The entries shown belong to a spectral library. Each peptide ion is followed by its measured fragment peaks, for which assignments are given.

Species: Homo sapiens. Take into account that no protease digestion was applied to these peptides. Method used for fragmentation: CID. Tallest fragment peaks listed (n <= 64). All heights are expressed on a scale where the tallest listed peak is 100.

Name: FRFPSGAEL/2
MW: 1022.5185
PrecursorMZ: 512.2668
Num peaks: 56
137.6186 2
151.0899 39
152.0512 3
177.5747 3
178.2447 36
178.2540 10
179.6639 3
188.0705 4
243.1327 22 y2-H2O
253.1180 4
264.1447 3
268.2740 3
270.4576 3
287.1487 5 b2-NH3
292.8982 3
304.1753 7 b2
307.0577 3
382.1977 6 b7++
382.4927 4
403.5540 3
421.2508 7
429.2354 3
432.7207 5
437.7114 7 b8-H2O++
438.2143 7 b8-H2O++ isotope
445.1498 3
446.6592 3
446.7177 100 b8++
448.4040 3
451.2443 13 b3
455.1125 4
480.2561 3
485.5863 12
489.2621 7
494.2605 12
494.5932 11
529.8780 4
532.8195 11
537.2283 5
559.2756 4
562.8099 4
573.2860 11 y6
628.3589 3
635.3328 3 b5
662.5466 4
666.8435 4
692.3521 4 b6
720.3572 21 y7
763.3849 42 b7
796.4009 17
834.4561 5
841.4914 6
874.6953 4
892.4274 54 b8
904.8765 4
964.2348 4
Estimated confidence: 99%

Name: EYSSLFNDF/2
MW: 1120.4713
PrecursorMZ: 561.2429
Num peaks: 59
151.0846 15
151.0923 33
166.0860 16 y1
178.2474 71
230.0768 7 int ND
256.3949 4
267.1332 7
281.1131 15 y2
295.5641 4
340.0565 4
361.1333 4
392.2961 5
394.2706 5
394.3084 44
395.1550 76 y3
469.7157 4
476.7955 5
487.2658 8
501.2337 6
501.7466 13
521.3032 7
525.2068 4
530.9418 14
531.6096 5
533.3895 4
534.7215 5
541.2717 5
542.2223 62 y4
543.7346 18
543.7972 7
544.1952 6
556.6260 6
558.1357 5
558.1819 13
580.2595 46 b5
581.3094 7
581.3558 8
603.2733 19
604.1733 5
607.0997 6
609.1851 8
610.7363 7
655.3080 5 y5
709.3191 19 b6-H2O
716.6261 5
722.3768 8
727.3290 100 b6
742.2665 7
757.2889 5
762.4864 5
795.9091 8
824.3401 6 b7-NH3
841.3712 23 b7
854.4768 7
926.8617 4
938.4150 15
955.5193 8
956.3969 50 b8
1111.1046 4
Estimated confidence: 99%

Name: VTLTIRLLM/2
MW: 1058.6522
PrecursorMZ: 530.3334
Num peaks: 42
151.0857 33
151.0934 19
166.3576 4
178.2461 66
195.3588 4
201.1231 6 b2
247.2451 4
262.0529 4
287.7531 5
296.1952 6 b3-H2O
316.6491 6
327.7992 4
334.6608 9
408.6291 4
415.2541 6 b4
430.2737 7 y7++
441.8079 33
446.8026 21 b8-H2O++
455.8065 24 b8++
484.6486 4
489.8138 5
508.7344 5
510.6212 4
512.1235 6
512.5530 4
512.6688 5
512.8283 5
513.1025 4
513.1412 7
513.1807 13
513.2230 5
513.2819 8
513.3250 100
518.1308 5
539.5411 5
547.8951 5
645.4101 19 y5
684.4366 8 b6
746.4585 26 y6
797.5243 7 b7
859.5439 36 y7
910.6077 51 b8
Estimated confidence: 99%

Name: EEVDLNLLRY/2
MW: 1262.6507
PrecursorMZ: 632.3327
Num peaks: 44
173.0550 8
178.2502 100
179.1596 7
194.8889 5
206.6085 6
208.8795 5
259.8511 6
279.8329 6
312.1541 9
338.1816 58 y2
383.2739 8 int LLR
451.2659 25 y3
455.1761 32 b4-H2O
517.0184 6
524.2766 8
532.7883 44 b9-H2O++
540.2631 9
541.7936 61 b9++
564.3492 28 y4
568.2606 23 b5-H2O
593.4566 8
600.2689 10
613.7599 10
614.2283 8
614.7269 10
617.4364 11
678.3936 43 y5
682.3019 10 b6-H2O
693.0929 22
740.1589 13
740.4111 9
757.6686 22
757.9241 10
785.0709 8
785.4058 14
785.7336 8
786.0716 13
795.3876 46 b7-H2O
796.3798 11
906.5012 29 y7
908.4684 12 b8-H2O
1006.5699 7
1064.5731 37 b9-H2O
1082.5789 10 b9
Estimated confidence: 99%